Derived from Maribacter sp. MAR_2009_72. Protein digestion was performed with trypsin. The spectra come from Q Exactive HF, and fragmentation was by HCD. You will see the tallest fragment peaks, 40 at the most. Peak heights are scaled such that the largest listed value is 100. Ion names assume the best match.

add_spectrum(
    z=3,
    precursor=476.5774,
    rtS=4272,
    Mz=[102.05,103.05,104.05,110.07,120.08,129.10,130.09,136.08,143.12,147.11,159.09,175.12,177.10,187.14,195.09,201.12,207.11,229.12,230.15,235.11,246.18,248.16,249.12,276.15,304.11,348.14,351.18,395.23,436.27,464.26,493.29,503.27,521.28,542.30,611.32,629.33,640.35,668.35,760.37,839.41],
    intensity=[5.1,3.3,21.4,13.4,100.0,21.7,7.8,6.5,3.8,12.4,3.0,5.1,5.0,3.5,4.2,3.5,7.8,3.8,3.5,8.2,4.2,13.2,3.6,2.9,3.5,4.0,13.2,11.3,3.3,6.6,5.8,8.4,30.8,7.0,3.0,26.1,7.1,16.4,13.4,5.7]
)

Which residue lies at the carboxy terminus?
K = lysine.

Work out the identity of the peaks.
147.11  y1
248.16  y2
395.23  y3
542.30  y4
629.33  y5
760.37  y6
195.09  b2
351.18  b4
521.28  b6
668.35  b7
129.10  y1-H2O
130.09  y1-NH3
230.15  y2-H2O
611.32  y5-H2O
276.15  b3-H2O
503.27  b6-H2O
493.29  a6
207.11  SF-CO internal
235.11  SF internal
249.12  FT internal
104.05  Imm-M
110.07  Imm-H
120.08  Imm-F

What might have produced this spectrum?
HGVGLGFMSFFTK 99%

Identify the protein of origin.
Dihydrolipoyllysine-residue succinyltransferase component of 2-oxoglutarate dehydrogenase complex (SAMN05192545_2842, A0ABY0USV1, Maribacter dokdonensis), residues 221 to 233; number of other genes with the same peptide: 2.

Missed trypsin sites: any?
No, none.

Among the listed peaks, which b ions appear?
b2, b4, b6 and b7.

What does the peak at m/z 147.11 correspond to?
That peak, m/z 147.11, is y1: the last residue (K), charge 1+.